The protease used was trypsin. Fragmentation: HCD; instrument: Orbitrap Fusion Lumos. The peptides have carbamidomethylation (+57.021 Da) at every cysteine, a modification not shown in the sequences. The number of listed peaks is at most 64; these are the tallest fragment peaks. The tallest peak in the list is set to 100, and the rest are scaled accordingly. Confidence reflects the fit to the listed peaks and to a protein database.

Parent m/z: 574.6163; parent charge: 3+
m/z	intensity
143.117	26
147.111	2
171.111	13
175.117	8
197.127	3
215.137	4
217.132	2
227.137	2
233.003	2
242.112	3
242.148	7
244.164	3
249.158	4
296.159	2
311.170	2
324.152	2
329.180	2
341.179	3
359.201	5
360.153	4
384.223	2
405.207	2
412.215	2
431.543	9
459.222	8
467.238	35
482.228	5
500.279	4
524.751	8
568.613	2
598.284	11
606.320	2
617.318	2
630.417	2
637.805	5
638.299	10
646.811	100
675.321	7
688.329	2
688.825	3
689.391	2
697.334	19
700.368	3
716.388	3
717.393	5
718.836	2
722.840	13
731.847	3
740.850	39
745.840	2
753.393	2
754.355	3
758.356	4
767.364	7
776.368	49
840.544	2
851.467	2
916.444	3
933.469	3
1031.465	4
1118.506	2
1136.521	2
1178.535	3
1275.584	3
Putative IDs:
1. GLASTPFDSEGVRTER (0.99)
Modifications: none
Chemical formula: C72H116N22O27
Calculated mass: 1720.8380 Da
Precursor mass error: -6.4 ppm
Explained intensity: 78%
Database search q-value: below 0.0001
Measured neutral mass: 1720.827 Da
Fragment assignments: 143.12 (a2) | 171.11 (b2) | 175.12 (y1) | 242.15 (b3) | 311.17 (b4-18) | 329.18 (b4) | 359.20 (y6^2+) | 360.15 (internal PFD) | 405.21 (y3) | 412.22 (b5-18) | 467.24 (y8^2+) | 524.75 (y9^2+) | 568.61 (parent-18^3+) | 598.28 (y10^2+) | 637.81 (y11-18^2+) | 638.30 (y11-17^2+) | 646.81 (y11^2+) | 688.33 (y12-18^2+) | 688.83 (y12-17^2+) | 697.33 (y12^2+) | 700.37 (y6-17) | 717.39 (y6) | 731.85 (y13-18^2+) | 740.85 (y13^2+) | 767.36 (y14-18^2+) | 776.37 (y14^2+) | 916.44 (y8-17) | 933.47 (y8) | 1031.47 (y9-17) | 1178.54 (y10-17) | 1275.58 (y11-17)